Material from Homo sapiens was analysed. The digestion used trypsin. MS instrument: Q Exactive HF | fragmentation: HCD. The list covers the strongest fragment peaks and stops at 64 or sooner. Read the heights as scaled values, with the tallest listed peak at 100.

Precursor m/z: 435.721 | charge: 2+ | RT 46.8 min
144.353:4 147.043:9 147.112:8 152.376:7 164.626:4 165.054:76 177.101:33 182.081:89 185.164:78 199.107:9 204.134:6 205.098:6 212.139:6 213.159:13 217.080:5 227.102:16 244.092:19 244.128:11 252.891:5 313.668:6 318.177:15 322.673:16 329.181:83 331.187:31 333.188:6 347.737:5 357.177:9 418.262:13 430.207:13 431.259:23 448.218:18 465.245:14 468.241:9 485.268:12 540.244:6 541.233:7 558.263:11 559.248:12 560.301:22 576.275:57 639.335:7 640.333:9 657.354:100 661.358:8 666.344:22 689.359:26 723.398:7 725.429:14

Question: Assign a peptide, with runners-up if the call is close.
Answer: GFKDQIY (fairly high)

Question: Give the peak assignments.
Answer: 182.08 [y1]; 666.34 [y5]; 205.10 [b2]; 333.19 [b3]; 448.22 [b4]; 576.28 [b5]; 689.36 [b6]; 430.21 [b4-H2O]; 558.26 [b5-H2O]; 559.25 [b5-NH3]; 177.10 [a2]; 357.18 [internal DQI]; 485.27 [internal KDQI]

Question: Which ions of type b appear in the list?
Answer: b2, b3, b4, b5 and b6.